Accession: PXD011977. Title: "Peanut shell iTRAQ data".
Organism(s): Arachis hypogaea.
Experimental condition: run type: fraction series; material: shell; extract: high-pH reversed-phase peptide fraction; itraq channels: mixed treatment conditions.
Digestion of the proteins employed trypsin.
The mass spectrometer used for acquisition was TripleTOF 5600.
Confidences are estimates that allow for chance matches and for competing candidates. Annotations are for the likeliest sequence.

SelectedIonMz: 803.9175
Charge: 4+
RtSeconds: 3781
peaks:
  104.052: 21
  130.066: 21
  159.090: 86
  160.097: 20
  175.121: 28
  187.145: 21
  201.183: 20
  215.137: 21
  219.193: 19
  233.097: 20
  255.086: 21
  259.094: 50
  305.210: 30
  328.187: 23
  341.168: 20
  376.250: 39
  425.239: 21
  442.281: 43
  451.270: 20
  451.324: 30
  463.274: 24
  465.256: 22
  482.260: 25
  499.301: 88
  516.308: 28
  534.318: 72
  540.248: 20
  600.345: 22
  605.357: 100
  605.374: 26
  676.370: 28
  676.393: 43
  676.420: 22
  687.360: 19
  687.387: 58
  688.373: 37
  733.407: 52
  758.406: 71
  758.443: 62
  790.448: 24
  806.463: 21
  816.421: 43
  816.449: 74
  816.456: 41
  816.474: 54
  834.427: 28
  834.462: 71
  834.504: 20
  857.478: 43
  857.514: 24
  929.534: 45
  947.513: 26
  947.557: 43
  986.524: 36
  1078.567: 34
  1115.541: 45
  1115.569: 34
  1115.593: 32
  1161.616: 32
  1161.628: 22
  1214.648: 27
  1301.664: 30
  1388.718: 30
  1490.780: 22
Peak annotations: 175.121 -> y1, 442.281 -> y4, 499.301 -> y5, 600.345 -> y6, 687.387 -> y7, 758.406 -> y8, 857.478 -> y9, 986.524 -> y10, 1115.569 -> y11, 1214.648 -> y12, 1301.664 -> y13, 1388.718 -> y14, 376.250 -> b1, 463.274 -> b2, 534.318 -> b3, 605.357 -> b4, 676.393 -> b5, 733.407 -> b6, 834.462 -> b7, 947.557 -> b8, 1078.567 -> b9, 516.308 -> b3-H2O, 816.449 -> b7-H2O, 929.534 -> b8-H2O, 1161.628 -> b10-H2O, 806.463 -> a7, 187.145 -> internal-TI-CO, 215.137 -> internal-TI, 233.097 -> internal-MT, 259.094 -> internal-EE, 104.052 -> immonium M, 159.090 -> immonium W, 305.210 -> tag ion
Shortlist:
1) (+304.21)-ASAAAGTIMTLSSWATSSVEEVASTGPGIR - 0.65
2) (+304.21)-AASAAGTIMTLSSWATSSVEEVASTGPGIR - 0.35
Different peptides fit this precursor.
Precursor neutral mass: 3211.641 Da